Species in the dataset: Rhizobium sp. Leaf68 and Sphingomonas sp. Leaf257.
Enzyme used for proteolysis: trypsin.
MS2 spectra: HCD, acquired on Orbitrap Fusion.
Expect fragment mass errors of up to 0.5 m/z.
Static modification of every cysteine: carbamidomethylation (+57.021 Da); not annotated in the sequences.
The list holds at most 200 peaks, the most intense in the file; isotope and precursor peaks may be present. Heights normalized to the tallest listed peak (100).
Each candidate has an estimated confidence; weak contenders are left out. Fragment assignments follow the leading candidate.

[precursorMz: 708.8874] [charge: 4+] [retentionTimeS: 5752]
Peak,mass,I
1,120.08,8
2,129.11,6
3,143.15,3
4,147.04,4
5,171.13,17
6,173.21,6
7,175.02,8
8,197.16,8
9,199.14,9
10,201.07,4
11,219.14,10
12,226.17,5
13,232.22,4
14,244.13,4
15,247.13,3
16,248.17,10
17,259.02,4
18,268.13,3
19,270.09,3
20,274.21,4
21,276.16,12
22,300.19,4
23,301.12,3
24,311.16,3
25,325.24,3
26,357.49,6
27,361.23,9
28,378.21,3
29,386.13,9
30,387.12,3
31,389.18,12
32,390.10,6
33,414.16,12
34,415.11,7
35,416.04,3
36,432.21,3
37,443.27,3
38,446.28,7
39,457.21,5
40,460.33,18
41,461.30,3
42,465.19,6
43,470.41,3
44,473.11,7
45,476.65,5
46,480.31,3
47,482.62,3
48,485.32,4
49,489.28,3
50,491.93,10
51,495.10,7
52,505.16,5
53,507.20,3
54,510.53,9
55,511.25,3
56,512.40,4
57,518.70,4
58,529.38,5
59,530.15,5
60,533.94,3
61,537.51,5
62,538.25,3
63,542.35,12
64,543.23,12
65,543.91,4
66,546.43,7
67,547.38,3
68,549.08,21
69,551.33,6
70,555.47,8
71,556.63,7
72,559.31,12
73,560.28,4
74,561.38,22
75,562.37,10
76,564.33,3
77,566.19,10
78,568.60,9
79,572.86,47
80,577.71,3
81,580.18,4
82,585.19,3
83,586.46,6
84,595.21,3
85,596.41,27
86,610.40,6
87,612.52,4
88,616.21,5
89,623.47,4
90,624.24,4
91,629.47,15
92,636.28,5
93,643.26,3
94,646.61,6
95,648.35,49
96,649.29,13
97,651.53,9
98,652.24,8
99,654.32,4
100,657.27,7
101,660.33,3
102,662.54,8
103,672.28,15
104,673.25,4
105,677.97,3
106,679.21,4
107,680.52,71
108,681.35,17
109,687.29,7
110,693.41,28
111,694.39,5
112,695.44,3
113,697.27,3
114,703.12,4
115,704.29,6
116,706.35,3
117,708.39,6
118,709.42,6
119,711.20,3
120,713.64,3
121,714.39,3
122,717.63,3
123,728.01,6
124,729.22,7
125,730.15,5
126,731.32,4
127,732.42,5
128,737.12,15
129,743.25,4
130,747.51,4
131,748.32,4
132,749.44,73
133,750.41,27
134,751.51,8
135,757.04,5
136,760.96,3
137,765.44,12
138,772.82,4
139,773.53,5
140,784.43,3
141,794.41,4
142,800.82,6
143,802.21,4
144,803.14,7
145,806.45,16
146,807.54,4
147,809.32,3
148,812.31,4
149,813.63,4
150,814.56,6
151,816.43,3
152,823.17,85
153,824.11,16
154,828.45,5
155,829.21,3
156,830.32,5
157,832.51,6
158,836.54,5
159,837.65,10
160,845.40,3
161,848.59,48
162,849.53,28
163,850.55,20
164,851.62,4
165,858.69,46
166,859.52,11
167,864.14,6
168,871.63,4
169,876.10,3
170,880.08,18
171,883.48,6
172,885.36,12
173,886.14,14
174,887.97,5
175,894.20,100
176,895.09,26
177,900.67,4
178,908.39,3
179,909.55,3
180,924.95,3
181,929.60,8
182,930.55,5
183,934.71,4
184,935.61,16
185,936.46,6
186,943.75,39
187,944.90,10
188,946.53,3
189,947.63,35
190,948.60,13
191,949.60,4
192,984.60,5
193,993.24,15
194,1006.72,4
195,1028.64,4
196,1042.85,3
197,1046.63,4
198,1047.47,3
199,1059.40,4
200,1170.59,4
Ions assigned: 276.16 y2 +TR, 389.18 y3 +I, 460.33 y4 +A, 561.38 y5 +T, 648.35 y6 +S, 749.44 y7 +T, 848.59 y8 +V, 947.63 y9 +V, 1046.63 y10 +V, 244.13 b2 +DK, 414.16 b4 +GI, 610.40 b6 +PV, 680.52 b14²⁺, 737.12 b15²⁺ +L, 491.93 b15³⁺, 765.44 b16²⁺ +G, 823.17 b17²⁺ +D, 858.69 b18²⁺ +A, 572.86 b18³⁺, 894.20 b19²⁺ +A, 943.75 b20²⁺ +V, 993.24 b21²⁺ +V, 461.30 y4 13C, 562.37 y5 13C, 649.29 y6 13C, 750.41 y7 13C, 849.53 y8 13C, 948.60 y9 13C, 1047.47 y10 13C
Top candidate: DKGIPVAIGHAADNLGDAAVVVTSTAITR
How sure: 0.99
Elemental formula: C122H206N36O41; Theoretical neutral mass: 2831.5141 Da; Precursor error: +2.2 ppm; Explained intensity: 44%; Cleavages seen: 17 of 28; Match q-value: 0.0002; Precursor neutral mass: 2831.520 Da; Residues the ladder does not order: D1-K2, G3-I4, P5-V6, A7-N14, T28-R29